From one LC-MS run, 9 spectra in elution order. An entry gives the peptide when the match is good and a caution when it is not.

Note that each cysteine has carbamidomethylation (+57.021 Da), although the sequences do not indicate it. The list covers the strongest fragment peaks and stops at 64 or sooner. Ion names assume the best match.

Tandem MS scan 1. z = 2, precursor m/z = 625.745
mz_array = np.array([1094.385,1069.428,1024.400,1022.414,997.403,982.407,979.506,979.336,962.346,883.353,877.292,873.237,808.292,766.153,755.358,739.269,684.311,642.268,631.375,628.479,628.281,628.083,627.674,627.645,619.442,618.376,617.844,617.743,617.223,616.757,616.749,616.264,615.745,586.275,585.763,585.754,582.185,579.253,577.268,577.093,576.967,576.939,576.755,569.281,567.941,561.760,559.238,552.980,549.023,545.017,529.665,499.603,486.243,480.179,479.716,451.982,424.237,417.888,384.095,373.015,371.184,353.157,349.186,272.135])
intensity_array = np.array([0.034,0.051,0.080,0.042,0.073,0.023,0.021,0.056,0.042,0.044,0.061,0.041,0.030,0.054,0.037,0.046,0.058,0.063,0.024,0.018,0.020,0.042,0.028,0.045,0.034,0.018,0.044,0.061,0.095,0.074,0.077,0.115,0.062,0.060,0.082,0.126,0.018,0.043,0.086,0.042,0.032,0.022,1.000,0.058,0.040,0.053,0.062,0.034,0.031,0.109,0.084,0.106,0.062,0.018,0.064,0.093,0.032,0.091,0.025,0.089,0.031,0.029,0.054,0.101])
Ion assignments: b2 at 272.135; p-H3PO4^2 at 576.755; p-H2O^2 at 616.749; p-NH3^2 at 617.223; y8 at 979.336; y9 at 1094.385
Possible peptides:
#1 RDSQDGS[Phospho]SYR 0.20
#2 RDSQDGSSY[Phospho]R 0.20
#3 RDSQDGSS[Phospho]YR 0.10
#4 RDS[Phospho]QDGSSYR 0.05
These differ only in where the modification sits.
Observed mass: 1249.475 Da

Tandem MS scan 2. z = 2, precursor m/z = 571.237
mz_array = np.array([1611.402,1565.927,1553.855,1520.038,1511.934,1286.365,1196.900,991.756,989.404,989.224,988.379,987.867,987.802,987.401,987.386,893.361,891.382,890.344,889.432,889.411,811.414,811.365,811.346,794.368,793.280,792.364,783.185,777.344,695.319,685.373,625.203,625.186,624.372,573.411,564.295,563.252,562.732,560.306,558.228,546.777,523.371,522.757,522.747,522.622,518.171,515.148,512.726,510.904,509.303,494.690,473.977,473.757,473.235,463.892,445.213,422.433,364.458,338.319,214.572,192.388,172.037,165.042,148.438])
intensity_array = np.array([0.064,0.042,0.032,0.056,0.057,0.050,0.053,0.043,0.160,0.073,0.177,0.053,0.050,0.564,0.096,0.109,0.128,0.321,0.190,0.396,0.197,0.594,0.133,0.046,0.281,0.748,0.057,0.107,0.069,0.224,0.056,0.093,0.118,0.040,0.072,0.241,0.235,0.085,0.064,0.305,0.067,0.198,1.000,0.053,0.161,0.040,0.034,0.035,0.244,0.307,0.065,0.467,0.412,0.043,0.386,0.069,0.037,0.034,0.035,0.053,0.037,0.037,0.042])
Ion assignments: y5-H2O at 445.213; p-NH3^2 at 562.732; b8-H3PO4 at 695.319; y8-H3PO4 at 792.364; b8 at 793.280; y9-H3PO4 at 889.411; y8 at 890.344; y9 at 987.386
Possible peptides:
#1 GPPPS[Phospho]YGGSSR 0.60
#2 GPPPSYGGSS[Phospho]R 0.15
#3 GPPPSYGGS[Phospho]SR 0.10
These differ only in where the modification sits.
Observed mass: 1140.459 Da

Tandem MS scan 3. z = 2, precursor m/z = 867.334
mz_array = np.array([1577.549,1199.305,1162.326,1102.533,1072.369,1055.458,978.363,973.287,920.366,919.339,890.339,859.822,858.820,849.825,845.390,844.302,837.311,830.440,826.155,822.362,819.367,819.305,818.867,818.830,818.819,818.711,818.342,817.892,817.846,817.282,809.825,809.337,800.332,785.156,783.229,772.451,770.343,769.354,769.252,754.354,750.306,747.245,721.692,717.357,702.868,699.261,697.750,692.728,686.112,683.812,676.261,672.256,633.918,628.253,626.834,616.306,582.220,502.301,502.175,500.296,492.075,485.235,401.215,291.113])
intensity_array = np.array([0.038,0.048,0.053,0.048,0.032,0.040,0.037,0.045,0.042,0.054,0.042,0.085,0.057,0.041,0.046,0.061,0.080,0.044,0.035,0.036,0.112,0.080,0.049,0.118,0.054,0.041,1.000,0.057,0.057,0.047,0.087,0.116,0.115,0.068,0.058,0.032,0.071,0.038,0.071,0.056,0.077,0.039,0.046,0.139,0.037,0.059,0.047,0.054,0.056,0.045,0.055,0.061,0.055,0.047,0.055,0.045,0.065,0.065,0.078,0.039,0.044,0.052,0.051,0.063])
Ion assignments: y3 at 401.215; y4-NH3 at 485.235; b6-H3PO4 at 582.220; y5 at 616.306; y6 at 717.357; p-H3PO4^2 at 818.342; y7 at 830.440; p-NH3^2 at 858.820; b9-H3PO4 at 919.339
Possible peptides:
#1 HS[Phospho]NSSSGS[Phospho]LTNTPER 0.20
#2 HSNS[Phospho]SSGS[Phospho]LTNTPER 0.15
#3 HSNSSS[Phospho]GS[Phospho]LTNTPER 0.15
#4 HSNSS[Phospho]SGS[Phospho]LTNTPER 0.15
These differ only in where the modification sits.
Observed mass: 1732.653 Da

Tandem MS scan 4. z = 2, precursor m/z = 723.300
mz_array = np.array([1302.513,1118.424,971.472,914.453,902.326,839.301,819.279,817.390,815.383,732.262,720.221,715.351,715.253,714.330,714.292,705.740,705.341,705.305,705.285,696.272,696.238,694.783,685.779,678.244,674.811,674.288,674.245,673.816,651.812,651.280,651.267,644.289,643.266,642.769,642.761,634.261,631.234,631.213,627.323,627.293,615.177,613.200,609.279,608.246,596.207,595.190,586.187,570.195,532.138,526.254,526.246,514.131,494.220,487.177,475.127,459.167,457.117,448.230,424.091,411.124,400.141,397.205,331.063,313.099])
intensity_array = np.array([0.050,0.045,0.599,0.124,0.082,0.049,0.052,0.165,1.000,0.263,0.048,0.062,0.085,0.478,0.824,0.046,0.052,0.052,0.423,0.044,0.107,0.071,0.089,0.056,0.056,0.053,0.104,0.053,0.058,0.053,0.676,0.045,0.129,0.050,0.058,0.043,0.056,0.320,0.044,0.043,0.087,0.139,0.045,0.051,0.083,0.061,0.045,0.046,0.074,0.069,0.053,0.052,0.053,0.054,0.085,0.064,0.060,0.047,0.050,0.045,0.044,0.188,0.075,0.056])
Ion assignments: y3 at 397.205; b4-H2O at 457.117; b4 at 475.127; b5-H2O at 514.131; y4 at 526.254; b5 at 532.138; y5-H2O at 609.279; b6-H2O at 613.200; y5 at 627.293; b6 at 631.213; y11-NH3^2 at 642.761; y11^2 at 651.267; y12-H2O^2 at 685.779; y12^2 at 694.783; p-H2O^2 at 714.292; y6 at 714.330; b7 at 732.262; y7 at 815.383; b8 at 819.279; b9-H2O at 902.326; y8 at 914.453; y9 at 971.472; b11-H2O at 1118.424
Possible peptides:
#1 GSSY[Phospho]GVTSTESYK 0.99
Observed mass: 1444.585 Da

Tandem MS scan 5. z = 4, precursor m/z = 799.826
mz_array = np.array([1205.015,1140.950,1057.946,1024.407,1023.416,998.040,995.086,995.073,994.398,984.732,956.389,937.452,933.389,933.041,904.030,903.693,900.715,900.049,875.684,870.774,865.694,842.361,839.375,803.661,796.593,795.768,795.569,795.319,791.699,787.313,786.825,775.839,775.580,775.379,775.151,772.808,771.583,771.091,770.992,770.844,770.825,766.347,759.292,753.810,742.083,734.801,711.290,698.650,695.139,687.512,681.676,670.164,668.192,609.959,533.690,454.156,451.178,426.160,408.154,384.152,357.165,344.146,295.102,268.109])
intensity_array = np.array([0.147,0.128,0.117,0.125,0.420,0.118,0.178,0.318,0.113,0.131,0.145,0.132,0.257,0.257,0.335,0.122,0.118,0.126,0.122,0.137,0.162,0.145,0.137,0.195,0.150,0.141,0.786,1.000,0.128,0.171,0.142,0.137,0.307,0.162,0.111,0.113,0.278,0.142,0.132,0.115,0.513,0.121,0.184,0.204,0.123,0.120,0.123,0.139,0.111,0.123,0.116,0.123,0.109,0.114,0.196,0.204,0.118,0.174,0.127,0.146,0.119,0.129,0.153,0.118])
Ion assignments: no assignments
Possible peptides: not identified
Observed mass: 3195.275 Da

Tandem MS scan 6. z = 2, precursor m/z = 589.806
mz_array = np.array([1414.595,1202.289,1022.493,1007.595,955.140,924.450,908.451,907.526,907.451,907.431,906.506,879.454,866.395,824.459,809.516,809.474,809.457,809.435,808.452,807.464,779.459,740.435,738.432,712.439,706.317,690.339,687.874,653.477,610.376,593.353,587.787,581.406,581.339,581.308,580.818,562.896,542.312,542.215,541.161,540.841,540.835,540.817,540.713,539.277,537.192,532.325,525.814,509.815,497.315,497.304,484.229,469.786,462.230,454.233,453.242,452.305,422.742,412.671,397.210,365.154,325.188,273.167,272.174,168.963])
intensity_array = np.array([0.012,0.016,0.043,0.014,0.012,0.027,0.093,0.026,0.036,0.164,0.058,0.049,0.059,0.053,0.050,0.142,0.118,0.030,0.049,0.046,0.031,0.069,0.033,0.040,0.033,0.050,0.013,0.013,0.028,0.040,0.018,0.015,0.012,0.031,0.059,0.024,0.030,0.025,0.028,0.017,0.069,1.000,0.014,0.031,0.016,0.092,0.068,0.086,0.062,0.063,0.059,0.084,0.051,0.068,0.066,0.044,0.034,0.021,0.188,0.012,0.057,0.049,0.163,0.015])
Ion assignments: y2 at 272.174; b4-H2O at 325.188; b5-H2O at 453.242; y7^2 at 454.233; p-H3PO4^2 at 540.817; y5-H3PO4 at 610.376; y5-H2O at 690.339; y6-H3PO4 at 738.432; b7 at 740.435; b8-H3PO4 at 809.457; y7-H3PO4 at 809.474; b9-H3PO4 at 906.506; b8 at 907.431; y7 at 907.451
Possible peptides:
#1 ALSAQRLS[Phospho]PR 0.99
Observed mass: 1177.597 Da

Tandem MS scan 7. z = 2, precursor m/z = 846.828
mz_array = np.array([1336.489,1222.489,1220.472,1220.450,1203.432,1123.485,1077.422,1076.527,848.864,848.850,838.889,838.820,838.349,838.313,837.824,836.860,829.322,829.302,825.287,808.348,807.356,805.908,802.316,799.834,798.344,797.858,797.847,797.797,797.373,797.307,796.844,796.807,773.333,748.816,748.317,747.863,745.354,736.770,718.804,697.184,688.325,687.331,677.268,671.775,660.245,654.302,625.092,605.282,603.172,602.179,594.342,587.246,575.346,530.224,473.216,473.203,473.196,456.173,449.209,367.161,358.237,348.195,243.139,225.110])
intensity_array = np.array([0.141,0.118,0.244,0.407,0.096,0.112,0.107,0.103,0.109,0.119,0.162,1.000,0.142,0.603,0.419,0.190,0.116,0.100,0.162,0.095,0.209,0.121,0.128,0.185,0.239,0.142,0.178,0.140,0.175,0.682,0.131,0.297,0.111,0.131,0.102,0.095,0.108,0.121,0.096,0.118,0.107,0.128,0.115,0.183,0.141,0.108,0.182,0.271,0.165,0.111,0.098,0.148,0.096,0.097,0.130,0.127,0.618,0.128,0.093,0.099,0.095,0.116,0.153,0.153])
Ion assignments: b4-NH3 at 456.173; b4 at 473.196; b5 at 530.224; y5 at 605.282; p-H3PO4^2 at 797.847; p-H3PO4^2 M+1 at 798.344; p-H2O^2 at 837.824; p-NH3^2 at 838.313; p-NH3^2 M+1 at 838.820; y9-NH3 at 1203.432; y9 at 1220.450
Possible peptides:
#1 KNDDGWY[Phospho]EGVCNR 0.90
Observed mass: 1691.641 Da

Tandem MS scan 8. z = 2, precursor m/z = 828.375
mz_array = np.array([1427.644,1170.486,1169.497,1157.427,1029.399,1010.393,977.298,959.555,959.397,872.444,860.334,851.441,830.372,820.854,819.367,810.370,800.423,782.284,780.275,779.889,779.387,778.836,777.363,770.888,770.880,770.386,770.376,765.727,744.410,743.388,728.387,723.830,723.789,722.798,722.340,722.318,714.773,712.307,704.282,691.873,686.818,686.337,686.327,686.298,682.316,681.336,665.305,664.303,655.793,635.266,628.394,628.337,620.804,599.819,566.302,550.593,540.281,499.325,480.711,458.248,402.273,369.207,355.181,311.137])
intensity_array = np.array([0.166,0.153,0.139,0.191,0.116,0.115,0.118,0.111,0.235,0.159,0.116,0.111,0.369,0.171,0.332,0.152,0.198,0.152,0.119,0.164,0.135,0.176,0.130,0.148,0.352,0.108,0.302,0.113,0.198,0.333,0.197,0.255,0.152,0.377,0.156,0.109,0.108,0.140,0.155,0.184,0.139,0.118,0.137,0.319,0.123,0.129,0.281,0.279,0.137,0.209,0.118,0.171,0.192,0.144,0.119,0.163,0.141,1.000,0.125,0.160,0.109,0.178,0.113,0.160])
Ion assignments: b4-H2O at 369.207; y4 at 402.273; y5 at 499.325; y11^2 at 635.266; b7-H3PO4 at 686.337; y7 at 743.388; y14^2 at 778.836; p-H3PO4^2 at 779.387; p-H3PO4^2 M+1 at 779.889; p-H2O^2 at 819.367; y8 at 872.444; b10 at 1157.427
Possible peptides:
#1 VLSSTS[Phospho]EEDEPGVVK 0.50
#2 VLSST[Phospho]SEEDEPGVVK 0.15
#3 VLSS[Phospho]TSEEDEPGVVK 0.10
#4 VLS[Phospho]STSEEDEPGVVK 0.10
These differ only in where the modification sits.
Observed mass: 1654.735 Da

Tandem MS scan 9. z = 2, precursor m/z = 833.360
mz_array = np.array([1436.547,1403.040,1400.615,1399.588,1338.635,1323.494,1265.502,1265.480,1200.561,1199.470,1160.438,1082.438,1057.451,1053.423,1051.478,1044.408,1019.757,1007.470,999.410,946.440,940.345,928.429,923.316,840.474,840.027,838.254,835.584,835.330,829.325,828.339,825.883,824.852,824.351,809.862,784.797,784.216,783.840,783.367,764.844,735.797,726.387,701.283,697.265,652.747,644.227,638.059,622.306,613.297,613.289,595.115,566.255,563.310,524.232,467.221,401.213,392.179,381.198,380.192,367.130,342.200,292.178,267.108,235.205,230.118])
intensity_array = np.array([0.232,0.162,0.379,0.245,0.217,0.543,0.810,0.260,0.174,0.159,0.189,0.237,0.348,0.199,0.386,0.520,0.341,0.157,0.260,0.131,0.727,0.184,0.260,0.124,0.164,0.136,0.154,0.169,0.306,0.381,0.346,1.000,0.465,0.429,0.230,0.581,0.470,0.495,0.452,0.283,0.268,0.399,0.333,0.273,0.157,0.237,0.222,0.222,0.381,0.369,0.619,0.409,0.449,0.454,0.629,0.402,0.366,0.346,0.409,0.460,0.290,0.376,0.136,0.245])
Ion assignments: b2 at 267.108; b3 at 380.192; y3 at 401.213; b4 at 467.221; y5 at 613.297; y6 at 726.387; y12^2 at 764.844; p-H2O^2 at 824.351; p-NH3^2 at 824.852; b7 at 940.345; b8 at 1053.423; b10 at 1265.502; y11 at 1399.588
Possible peptides:
#1 HELSTEY[Phospho]IPDPER 0.95
Observed mass: 1664.705 Da

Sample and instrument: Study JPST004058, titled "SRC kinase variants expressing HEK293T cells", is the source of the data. The sample analysed here came from Homo sapiens. Conditions of this sample: strain: HEK293T; material: cell lysate; extract: TiO2 phosphopeptide enrichment. Digestion of the proteins employed trypsin.